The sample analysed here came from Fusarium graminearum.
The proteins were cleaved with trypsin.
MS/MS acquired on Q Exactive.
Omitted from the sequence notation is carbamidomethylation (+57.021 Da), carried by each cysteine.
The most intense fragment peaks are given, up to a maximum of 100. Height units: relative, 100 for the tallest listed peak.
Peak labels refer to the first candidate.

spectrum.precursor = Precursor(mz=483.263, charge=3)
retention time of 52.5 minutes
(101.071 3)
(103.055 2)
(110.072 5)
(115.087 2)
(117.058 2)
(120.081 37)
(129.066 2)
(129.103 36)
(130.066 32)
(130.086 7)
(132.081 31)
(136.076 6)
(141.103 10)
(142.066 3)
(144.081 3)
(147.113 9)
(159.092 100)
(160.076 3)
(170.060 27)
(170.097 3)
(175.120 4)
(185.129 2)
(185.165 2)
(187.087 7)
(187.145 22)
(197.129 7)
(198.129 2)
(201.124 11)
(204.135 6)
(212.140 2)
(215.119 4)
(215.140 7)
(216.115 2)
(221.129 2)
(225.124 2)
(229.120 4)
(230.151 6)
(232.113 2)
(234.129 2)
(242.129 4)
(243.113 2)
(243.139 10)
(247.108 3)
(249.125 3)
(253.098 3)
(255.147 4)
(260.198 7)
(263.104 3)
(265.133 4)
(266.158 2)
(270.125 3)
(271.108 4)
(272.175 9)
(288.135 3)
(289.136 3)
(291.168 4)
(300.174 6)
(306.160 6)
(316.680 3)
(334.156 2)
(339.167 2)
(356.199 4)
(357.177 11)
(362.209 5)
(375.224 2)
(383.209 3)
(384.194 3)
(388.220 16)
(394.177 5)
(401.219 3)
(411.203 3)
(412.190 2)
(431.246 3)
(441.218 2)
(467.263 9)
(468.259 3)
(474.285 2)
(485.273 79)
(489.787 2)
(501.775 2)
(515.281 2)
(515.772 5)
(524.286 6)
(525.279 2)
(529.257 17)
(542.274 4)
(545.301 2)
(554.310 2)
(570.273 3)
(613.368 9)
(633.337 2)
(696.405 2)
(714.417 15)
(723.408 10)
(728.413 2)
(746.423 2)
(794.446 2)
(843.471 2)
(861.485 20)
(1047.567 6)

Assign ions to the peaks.
147.113 is y1+ +K; 204.135 is y2+ +G; 291.168 is y3+ +S; 388.220 is y4+ +P; 485.273 is y5+ +P; 243.139 is y5++; 613.368 is y6+ +K; 714.417 is y7+ +T; 861.485 is y8+ +F; 431.246 is y8++; 1047.567 is y9+ +W; 524.286 is y9++; 288.135 is b2+ +WT; 401.219 is b3+ +L; 129.103 is y1-H2O+; 130.086 is y1-NH3+; 467.263 is y5-H2O+; 696.405 is y7-H2O+; 843.471 is y8-H2O+; 515.281 is y9-H2O++; 515.772 is y9-NH3++; 270.125 is b2-H2O+; 383.209 is b3-H2O+; 187.145 is internal-TL-CO; 197.129 is internal-TL-H2O; 212.140 is internal-TK-H2O; 215.140 is internal-TL; 221.129 is internal-FT-CO; 230.151 is internal-TK; 249.125 is internal-FT; 272.175 is internal-LW-CO; 300.174 is internal-LW; 306.160 is internal-WF-CO; 334.156 is internal-WF; 339.167 is internal-PPSG; 120.081 is imm F; 159.092 is imm W

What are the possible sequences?
WTLWFTKPPSGK
Est. probability: 0.99